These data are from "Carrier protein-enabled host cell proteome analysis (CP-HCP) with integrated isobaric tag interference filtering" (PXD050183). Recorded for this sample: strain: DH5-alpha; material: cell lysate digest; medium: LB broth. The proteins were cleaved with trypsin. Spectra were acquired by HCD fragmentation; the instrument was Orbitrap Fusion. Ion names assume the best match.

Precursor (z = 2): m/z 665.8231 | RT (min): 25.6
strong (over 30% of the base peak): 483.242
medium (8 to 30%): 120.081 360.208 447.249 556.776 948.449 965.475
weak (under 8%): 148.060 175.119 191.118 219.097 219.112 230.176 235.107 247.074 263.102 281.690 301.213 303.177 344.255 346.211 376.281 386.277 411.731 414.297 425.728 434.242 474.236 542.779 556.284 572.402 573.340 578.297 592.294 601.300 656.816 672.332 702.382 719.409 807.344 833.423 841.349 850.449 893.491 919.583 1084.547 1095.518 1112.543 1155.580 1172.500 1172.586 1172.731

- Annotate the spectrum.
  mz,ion
120.08,Imm-F
148.06,y1
191.12,internal-FA-CO
219.10,y2
219.11,internal-FA
235.11,internal-DF-CO
247.07,internal-MD
263.10,internal-DF
360.21,b4^2+
386.28,b1
425.73,b5^2+
474.24,b6-H2O^2+
483.24,b6^2+
556.78,b7^2+
573.34,b3-NH3
592.29,b8^2+
656.82,prec-H2O^2+
702.38,b4-NH3
719.41,b4
833.42,b5-NH3
850.45,b5
948.45,b6-NH3
965.48,b6
1084.55,a7
1095.52,b7-NH3
1112.54,b7

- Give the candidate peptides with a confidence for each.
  {"(+229.16)-RGFEMDFAE": "99%"}

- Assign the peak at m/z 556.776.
  The ion b7^2+ accounts for m/z 556.776: the first 7 residues (RGFEMDF), charge 2+.

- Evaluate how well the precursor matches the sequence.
  The calculated m/z equals 665.8186; accordingly, the error equals +6.8 ppm.

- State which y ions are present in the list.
  y1 and y2.